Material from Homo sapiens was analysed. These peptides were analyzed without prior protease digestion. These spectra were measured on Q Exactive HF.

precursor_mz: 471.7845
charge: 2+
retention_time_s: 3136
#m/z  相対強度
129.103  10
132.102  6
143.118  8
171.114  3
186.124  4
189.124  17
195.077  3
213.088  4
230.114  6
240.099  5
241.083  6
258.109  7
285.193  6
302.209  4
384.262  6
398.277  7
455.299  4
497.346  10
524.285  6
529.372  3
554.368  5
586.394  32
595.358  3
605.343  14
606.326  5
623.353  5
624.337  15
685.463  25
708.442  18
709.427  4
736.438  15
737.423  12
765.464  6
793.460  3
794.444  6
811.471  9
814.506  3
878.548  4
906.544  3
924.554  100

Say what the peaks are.
  132.10 y1 +I
  189.12 y2 +G
  302.21 y3 +I
  529.37 y5 +KV
  586.39 y6 +G
  685.46 y7 +V
  814.51 y8 +E
  258.11 b2 +QE
  811.47 b8
  171.11 y2-H2O
  240.10 b2-H2O
  241.08 b2-NH3
  524.29 b5-H2O
  623.35 b6-H2O
  624.34 b6-NH3
  736.44 b7-H2O
  737.42 b7-NH3
  793.46 b8-H2O
  794.44 b8-NH3
  230.11 a2
  186.12 int GK
  285.19 int VGK
  384.26 int VGKV
  398.28 int GKVI

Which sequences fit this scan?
{"QEVGKVIGI": 0.99}